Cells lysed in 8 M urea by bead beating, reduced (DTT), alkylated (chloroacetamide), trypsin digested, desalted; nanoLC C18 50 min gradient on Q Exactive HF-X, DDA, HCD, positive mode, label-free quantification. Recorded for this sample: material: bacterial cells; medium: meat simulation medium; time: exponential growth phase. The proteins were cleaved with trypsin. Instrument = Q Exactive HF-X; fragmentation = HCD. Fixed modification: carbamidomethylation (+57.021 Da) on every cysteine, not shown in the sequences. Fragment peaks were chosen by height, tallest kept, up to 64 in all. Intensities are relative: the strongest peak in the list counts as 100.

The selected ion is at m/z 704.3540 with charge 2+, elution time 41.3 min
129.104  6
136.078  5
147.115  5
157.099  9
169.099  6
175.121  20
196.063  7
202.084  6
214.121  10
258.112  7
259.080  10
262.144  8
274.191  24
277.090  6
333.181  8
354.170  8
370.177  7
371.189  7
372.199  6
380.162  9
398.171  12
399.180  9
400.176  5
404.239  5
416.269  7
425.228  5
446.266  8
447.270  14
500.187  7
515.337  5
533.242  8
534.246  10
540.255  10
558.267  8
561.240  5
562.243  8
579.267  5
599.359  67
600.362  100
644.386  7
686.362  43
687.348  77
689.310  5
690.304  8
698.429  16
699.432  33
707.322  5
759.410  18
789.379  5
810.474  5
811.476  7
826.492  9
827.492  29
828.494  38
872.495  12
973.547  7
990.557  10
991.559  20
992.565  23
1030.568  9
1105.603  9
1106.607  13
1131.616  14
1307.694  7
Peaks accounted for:
ion	m/z
y1	175.121
b2-H2O	259.080
b2	277.090
y3	416.269
y4	515.337
y5	644.386
y6	759.410
y7	872.495
y8	973.547
y9	1030.568
y10	1131.616
Top candidate: EM(ox)TGTLDEVQIR (very likely, 90%)
Formula: C57H98N16O23S
Explained intensity: 13%
Protein's organism: Carnobacterium maltaromaticum
Order taken from the database: E1-M2, Q10-I11